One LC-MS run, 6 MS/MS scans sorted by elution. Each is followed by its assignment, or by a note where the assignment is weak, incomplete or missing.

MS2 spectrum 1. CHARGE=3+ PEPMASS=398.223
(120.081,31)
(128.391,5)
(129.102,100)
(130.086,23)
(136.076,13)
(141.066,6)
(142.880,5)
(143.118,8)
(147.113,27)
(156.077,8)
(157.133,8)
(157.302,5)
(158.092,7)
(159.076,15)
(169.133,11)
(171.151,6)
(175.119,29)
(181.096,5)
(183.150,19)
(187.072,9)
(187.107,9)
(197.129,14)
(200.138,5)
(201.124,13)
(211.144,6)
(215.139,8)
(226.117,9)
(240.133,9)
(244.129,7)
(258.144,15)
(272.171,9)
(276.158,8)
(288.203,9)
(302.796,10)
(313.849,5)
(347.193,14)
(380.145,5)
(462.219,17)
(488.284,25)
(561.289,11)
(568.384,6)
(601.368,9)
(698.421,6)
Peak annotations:
mz,ion
147.11,y1
276.16,y2
347.19,y3
462.22,y4
561.29,y5
129.10,y1-H2O
130.09,y1-NH3
258.14,y2-H2O
120.08,immonium F
Candidates, best first:
#1 KFKDIVDAEK (95%)
Bond coverage: 5 of 9

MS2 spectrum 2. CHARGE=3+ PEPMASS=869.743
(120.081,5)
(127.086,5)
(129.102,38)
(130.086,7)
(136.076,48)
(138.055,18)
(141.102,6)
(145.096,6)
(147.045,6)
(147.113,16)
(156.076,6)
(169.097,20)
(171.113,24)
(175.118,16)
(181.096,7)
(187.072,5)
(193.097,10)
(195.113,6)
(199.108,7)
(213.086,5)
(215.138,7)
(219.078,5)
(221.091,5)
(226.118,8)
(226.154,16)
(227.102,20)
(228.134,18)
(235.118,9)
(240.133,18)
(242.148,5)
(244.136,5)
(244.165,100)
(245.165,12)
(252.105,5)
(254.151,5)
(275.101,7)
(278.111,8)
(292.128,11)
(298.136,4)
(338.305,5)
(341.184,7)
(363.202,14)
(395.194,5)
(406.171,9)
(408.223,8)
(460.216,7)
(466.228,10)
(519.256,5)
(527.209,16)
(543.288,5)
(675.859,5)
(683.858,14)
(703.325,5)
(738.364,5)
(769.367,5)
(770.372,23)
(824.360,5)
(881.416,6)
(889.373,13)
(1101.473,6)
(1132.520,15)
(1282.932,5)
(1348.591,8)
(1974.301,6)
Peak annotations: none
Candidates, best first: unassigned

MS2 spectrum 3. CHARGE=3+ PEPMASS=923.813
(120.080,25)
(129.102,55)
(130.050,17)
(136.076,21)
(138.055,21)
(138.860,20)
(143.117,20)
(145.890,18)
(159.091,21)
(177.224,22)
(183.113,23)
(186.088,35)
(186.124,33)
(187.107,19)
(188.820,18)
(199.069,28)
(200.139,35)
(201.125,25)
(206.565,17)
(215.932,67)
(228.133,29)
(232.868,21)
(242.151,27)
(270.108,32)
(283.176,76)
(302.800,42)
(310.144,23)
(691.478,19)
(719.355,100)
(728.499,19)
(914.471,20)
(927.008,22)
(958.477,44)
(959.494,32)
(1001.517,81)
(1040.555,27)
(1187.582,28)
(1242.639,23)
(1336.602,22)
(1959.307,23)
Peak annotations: none
Candidates, best first: no confident match

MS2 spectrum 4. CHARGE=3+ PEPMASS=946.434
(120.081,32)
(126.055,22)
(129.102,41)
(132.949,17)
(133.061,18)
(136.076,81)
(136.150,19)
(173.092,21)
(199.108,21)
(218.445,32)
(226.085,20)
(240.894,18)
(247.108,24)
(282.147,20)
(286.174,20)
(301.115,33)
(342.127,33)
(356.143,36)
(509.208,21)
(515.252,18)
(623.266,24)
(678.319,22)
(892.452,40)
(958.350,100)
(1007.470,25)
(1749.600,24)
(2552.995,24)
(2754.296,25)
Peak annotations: none
Candidates, best first: no reliable match

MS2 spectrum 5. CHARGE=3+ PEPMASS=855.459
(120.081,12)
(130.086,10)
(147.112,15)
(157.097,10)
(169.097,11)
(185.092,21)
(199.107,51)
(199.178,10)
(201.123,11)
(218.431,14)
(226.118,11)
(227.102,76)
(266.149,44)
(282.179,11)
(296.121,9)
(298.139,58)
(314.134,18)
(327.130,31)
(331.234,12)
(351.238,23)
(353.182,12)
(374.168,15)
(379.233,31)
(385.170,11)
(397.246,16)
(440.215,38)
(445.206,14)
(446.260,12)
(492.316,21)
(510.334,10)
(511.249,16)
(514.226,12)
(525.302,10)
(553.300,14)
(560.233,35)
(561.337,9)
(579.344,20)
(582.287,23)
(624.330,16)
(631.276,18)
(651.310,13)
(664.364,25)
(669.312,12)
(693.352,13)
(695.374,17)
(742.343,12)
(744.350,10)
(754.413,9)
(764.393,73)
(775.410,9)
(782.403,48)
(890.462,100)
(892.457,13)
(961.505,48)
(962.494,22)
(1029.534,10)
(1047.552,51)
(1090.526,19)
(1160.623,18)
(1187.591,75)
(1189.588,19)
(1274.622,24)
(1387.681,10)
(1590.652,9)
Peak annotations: none
Candidates, best first: no confident match

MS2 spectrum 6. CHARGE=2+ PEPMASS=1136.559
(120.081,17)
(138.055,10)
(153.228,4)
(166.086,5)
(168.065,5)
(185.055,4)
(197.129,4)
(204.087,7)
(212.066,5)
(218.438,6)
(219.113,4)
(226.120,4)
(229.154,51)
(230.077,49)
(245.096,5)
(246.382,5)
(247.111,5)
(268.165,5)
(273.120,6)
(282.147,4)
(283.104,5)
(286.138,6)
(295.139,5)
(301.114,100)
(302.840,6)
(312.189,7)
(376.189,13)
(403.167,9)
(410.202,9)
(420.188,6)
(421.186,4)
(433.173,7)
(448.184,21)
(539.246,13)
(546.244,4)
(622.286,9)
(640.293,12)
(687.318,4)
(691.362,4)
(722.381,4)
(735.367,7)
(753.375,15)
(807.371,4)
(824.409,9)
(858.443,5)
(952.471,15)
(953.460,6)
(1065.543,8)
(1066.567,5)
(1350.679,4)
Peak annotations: none
Candidates, best first: not identified

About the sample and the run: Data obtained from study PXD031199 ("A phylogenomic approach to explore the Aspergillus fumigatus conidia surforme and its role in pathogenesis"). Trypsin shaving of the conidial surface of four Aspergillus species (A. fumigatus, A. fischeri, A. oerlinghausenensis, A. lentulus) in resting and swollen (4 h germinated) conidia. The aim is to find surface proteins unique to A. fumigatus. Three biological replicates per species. Experimental condition: material: conidial surface peptides (trypsin shaving); medium: potato dextrose agar. Enzyme: trypsin. Measured on Q Exactive HF.